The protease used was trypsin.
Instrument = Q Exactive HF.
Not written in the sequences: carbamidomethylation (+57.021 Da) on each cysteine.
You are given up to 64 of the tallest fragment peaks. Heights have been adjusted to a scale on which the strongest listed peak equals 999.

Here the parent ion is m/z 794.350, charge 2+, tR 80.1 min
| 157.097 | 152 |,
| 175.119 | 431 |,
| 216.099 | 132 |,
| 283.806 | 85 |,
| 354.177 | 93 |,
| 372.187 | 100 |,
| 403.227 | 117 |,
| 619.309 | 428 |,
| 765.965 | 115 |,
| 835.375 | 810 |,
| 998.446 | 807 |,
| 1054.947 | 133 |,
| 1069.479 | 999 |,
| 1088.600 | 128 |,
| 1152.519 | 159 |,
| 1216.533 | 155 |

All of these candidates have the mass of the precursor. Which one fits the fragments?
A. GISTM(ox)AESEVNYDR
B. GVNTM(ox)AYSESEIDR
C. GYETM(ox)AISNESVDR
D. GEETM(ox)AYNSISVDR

Selected: B, GVNTM(ox)AYSESEIDR. Matching the b and y ions to the spectrum gives 1 for A, 9 for B, 1 for C and 1 for D.

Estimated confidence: 99%
Fragment assignments: y9+ = 1069.48, y7+ = 835.38, y8+ = 998.45, y1+ = 175.12, y5+ = 619.31, y10-CH4SO+ = 1152.52, y10+ = 1216.53, b2+ = 157.10, internal NT = 216.10, y3+ = 403.23, b4+ = 372.19, b4-H2O+ = 354.18